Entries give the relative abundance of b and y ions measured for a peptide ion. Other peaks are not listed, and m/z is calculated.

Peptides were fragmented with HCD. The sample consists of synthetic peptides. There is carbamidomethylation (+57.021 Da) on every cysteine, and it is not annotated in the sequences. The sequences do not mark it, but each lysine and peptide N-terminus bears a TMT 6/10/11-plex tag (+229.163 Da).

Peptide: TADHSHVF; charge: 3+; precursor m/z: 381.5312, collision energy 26
166.086	789	y1
265.155	120	y2
313.656	50	y5^2
327.674	160	b4^2
331.218	70	b1
371.190	140	b5^2
402.255	290	b2
439.720	999	b6^2
489.246	330	y4
517.282	829	b3
654.341	400	b4
741.373	959	b5

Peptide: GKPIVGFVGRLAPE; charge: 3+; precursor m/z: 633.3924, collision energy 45
148.060	20	y1
245.113	999	y2
287.192	200	b1
316.150	80	y3
322.728	330	b2^2
371.255	120	b3^2
427.797	450	b4^2
477.331	230	b5^2
505.842	519	b6^2
579.376	440	b7^2
585.336	50	y5
628.910	130	b8^2
642.357	100	y6
644.450	80	b2
657.421	110	b9^2
735.471	40	b10^2
741.425	60	y7
806.493	40	y13^2
854.586	40	b4
888.494	40	y8
945.515	230	y9
953.655	20	b5
1044.584	140	y10
1254.720	180	y12
1313.835	10	b9

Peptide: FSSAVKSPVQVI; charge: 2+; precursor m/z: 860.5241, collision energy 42
132.102	130	y1
231.170	410	y2
359.229	20	y3
377.239	569	b1
464.271	370	b2
539.837	619	b6^2
551.303	480	b3
555.350	20	y5
583.353	879	b7^2
622.340	999	b4
631.879	70	b8^2
681.413	390	b9^2
721.408	599	b5
745.443	330	b10^2
794.977	20	b11^2
999.640	50	y7
1078.666	80	b6
1098.708	30	y8
1165.698	40	b7